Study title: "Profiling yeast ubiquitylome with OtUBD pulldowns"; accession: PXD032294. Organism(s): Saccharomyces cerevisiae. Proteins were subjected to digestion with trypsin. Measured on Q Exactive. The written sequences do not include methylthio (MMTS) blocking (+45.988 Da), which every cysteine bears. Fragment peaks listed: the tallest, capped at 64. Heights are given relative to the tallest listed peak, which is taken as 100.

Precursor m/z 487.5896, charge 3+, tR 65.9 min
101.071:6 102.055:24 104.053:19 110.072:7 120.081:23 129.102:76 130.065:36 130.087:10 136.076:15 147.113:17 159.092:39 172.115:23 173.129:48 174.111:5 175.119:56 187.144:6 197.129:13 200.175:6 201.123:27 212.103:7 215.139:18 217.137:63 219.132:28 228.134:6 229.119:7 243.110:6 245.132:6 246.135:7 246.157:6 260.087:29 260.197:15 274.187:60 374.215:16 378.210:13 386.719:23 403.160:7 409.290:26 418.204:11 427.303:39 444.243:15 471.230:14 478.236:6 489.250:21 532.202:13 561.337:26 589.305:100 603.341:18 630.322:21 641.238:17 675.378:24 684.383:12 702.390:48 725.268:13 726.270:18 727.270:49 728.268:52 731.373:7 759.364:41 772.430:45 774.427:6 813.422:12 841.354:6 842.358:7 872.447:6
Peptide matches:
1. KVSEWELTNQAR (0.99)
Mods: none | Molecular formula: C63H101N19O21 | Calculated mass: 1459.7419 Da | Share of listed intensity explained: 31% | Cleavages seen: 7 of 11 | Observed mass: 1459.747 Da | Stretches of unproven order: K1-E4, T8-N9
Peak annotations: 101.07 is imm Q, 102.06 is imm E, 159.09 is imm W, 175.12 is y1, 200.18 is a2, 246.16 is y2, 374.22 is y3, 403.16 is int(SEW), 444.24 is b4, 471.23 is y4-NH3, 532.20 is int(SEWE), 589.31 is y5, 630.32 is b5, 684.38 is y6-H2O, 702.39 is y6, 731.37 is a6, 759.36 is b6, 813.42 is y7-H2O, 872.45 is b7